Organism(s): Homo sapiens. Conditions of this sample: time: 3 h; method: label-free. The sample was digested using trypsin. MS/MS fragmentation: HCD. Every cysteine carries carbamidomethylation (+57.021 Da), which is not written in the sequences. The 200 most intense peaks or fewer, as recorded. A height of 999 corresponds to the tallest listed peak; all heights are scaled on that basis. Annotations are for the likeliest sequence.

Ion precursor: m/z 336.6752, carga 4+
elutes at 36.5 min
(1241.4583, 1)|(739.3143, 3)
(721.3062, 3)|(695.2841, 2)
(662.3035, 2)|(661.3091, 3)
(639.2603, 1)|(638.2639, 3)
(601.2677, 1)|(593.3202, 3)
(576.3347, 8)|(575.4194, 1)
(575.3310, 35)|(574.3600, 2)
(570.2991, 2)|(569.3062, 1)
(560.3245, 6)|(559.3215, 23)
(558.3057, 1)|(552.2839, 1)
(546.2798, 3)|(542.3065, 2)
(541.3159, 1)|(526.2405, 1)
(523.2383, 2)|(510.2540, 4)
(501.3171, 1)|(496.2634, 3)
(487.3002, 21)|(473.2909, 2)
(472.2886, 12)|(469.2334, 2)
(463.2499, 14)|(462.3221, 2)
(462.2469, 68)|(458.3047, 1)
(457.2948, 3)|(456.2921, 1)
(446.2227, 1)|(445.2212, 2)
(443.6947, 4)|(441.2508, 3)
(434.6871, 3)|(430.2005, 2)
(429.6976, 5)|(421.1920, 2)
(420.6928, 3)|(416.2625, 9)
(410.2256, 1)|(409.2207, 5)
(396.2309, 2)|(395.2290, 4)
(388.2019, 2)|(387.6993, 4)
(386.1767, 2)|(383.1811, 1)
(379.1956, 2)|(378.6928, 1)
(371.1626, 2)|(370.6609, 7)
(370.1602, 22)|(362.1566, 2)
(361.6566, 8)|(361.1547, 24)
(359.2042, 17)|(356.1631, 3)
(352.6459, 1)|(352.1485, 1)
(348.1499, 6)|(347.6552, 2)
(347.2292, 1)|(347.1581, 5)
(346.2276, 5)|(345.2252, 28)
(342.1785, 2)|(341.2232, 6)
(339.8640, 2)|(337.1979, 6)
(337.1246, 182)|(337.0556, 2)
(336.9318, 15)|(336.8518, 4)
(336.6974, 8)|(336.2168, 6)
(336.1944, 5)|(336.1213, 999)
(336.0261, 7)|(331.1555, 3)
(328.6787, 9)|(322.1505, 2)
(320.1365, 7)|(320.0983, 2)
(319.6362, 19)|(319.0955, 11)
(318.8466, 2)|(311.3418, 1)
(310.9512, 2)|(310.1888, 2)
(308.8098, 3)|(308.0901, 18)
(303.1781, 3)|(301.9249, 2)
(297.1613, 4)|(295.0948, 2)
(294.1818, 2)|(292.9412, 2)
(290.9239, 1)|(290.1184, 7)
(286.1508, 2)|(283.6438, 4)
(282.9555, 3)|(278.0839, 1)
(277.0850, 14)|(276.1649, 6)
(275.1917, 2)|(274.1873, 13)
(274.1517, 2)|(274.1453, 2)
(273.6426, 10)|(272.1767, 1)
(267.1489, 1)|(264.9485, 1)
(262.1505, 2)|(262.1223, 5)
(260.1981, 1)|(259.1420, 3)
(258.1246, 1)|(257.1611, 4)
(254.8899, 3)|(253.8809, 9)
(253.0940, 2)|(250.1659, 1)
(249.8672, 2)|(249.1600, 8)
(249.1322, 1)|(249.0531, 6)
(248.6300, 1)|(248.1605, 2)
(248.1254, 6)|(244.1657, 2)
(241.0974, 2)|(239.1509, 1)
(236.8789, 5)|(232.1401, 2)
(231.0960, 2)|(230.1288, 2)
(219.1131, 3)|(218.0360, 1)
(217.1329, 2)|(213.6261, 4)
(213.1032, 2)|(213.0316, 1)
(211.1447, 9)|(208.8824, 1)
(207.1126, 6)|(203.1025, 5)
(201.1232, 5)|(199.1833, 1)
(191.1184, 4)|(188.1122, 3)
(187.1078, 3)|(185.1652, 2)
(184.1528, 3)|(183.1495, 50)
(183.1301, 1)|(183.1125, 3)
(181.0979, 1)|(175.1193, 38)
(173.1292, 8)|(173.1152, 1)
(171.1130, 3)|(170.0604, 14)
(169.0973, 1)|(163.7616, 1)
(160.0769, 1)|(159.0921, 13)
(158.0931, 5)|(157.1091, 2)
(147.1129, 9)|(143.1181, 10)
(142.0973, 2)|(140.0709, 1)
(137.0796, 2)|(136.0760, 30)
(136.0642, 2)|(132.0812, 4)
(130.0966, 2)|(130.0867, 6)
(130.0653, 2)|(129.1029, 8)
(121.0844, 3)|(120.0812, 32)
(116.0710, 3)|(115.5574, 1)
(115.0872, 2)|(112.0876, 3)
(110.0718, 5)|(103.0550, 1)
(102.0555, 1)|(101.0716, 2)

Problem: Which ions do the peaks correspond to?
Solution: 175.1193 y1 +R, 274.1873 y2 +V, 345.2252 y3 +A, 173.1152 y3++, 458.3047 y4 +L, 386.1767 b3 +NRD, 523.2383 b4 +H, 262.1223 b4++, 638.2639 b5 +D, 319.6362 b5++, 739.3143 b6 +T, 370.1602 b6++, 443.6947 b7++ +F, 157.1091 y1-H2O, 158.0931 y1-NH3, 257.1611 y2-NH3, 721.3062 b6-H2O, 361.1547 b6-H2O++, 434.6871 b7-H2O++, 110.0718 imm(H), 112.0876 imm(R-NH3), 120.0812 imm(F), 121.0844 imm(F) 13C, 275.1917 y2 13C, 320.1365 b5++ 13C, 346.2276 y3 13C, 347.2292 y3 13C2, 361.6566 b6-H2O++ 13C, 362.1566 b6-H2O++ 13C2, 370.6609 b6++ 13C, 371.1626 b6++ 13C2

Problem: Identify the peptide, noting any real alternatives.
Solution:
* NRDHDTFLAVR, near certain